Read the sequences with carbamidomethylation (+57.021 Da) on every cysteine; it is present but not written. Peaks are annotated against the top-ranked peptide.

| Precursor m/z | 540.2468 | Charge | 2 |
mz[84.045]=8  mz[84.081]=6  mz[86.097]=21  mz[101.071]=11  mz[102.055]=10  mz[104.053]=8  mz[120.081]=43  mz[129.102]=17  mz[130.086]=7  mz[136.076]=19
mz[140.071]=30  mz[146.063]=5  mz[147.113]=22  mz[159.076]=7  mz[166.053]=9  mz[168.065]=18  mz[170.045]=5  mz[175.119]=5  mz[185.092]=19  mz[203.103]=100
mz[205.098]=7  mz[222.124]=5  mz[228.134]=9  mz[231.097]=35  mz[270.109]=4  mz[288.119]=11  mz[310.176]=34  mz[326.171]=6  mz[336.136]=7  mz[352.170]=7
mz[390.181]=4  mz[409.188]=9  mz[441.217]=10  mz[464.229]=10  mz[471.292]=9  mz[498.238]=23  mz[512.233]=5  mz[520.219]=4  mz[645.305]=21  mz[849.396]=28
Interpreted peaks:
147.11,y1
310.18,y2
441.22,y3
498.24,y4
645.31,y5
849.40,y7
231.10,b2
288.12,b3
129.10,y1-H2O
130.09,y1-NH3
270.11,b3-H2O
203.10,a2
205.10,internal GF
336.14,internal FGM
409.19,internal GFFG
84.05,imm(E-H2O)
84.08,imm(K-NH3)
102.06,imm(E)
104.05,imm(M)
120.08,imm(F)
136.08,imm(Y)
Call: TEGFFGMYK, probability 0.99
Modifications: none
Elemental formula: C51H70N10O14S
Calculated mass: 1078.4794 Da
Bonds covered: 7 of 8
Precursor neutral mass: 1078.479 Da

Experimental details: Species listed for the study: Bos taurus and Mus musculus. Sample conditions: material: retina serial section; section number: 3. Proteolysis was carried out with trypsin. Peptides were fragmented with HCD and the spectra were recorded on Q Exactive HF.